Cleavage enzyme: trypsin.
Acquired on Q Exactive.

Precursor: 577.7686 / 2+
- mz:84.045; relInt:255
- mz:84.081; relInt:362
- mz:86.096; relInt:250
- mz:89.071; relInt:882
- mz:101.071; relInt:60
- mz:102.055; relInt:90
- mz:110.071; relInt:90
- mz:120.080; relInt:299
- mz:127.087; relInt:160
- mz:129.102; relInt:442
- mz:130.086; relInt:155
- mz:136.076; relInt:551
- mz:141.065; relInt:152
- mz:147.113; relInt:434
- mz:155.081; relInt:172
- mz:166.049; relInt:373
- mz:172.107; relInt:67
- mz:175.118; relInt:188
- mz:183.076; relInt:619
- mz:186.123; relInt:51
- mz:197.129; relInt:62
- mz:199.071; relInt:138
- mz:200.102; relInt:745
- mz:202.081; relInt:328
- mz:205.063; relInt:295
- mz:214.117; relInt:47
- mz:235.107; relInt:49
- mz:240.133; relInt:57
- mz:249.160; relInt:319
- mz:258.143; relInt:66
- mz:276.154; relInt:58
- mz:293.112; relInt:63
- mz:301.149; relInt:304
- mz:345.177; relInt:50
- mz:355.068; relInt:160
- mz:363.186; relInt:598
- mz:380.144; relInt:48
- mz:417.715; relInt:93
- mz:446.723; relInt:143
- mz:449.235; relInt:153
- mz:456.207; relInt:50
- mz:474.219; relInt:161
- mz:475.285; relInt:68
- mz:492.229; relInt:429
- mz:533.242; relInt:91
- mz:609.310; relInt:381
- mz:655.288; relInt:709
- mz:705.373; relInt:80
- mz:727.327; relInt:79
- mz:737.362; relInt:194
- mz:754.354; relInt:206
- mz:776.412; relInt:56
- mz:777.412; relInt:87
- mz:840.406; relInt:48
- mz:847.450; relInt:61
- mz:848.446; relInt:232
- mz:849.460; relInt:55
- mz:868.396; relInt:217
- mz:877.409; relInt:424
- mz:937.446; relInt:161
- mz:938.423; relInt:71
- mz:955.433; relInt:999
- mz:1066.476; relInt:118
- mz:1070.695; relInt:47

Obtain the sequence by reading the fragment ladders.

Given a precursor m/z of 577.7686 and a charge of 2+, the neutral mass equals 1153.523 Da.

y series, C-terminal end first, starting from the mass of water plus a proton (19.018):
y1 147.113: +128.095 = K
y2 276.154: +129.041 = E
y3 363.186: +87.032 = S
y4 492.229: +129.043 = E
y5 655.288: +163.059 = Y
y6 754.354: +99.066 = V
y7 868.396: +114.042 = N
y8 955.433: +87.037 = S
Beyond the last y ion, up to the whole peptide (MH+): 199.10 = possibly A + Q

Reading, N- to C-terminus: {199.10}SNVYESEK (unresolved stretches are given as masses).

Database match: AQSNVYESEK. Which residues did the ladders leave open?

AQ weighs 199.096, for the gap of 199.10.
The whole peptide comes to 1153.525 Da, against 1153.523 measured.

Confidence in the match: 99%
Marked peaks: {"84.045": "imm(E-H2O)", "84.081": "imm(K-NH3)", "101.071": "imm(Q)", "102.055": "imm(E)", "129.102": "y1-H2O", "130.086": "y1-NH3", "136.076": "imm(Y)", "147.113": "y1", "172.107": "a2", "183.076": "b2-NH3", "186.123": "NV-CO internal", "200.102": "b2", "202.081": "SN internal", "214.117": "NV internal", "258.143": "y2-H2O", "276.154": "y2", "293.112": "YE internal", "301.149": "SNV internal", "345.177": "y3-H2O", "363.186": "y3", "380.144": "YES internal", "474.219": "y4-H2O", "492.229": "y4", "533.242": "y9-H2O 2+", "655.288": "y5", "754.354": "y6", "868.396": "y7", "955.433": "y8", "1066.476": "y9-NH3"}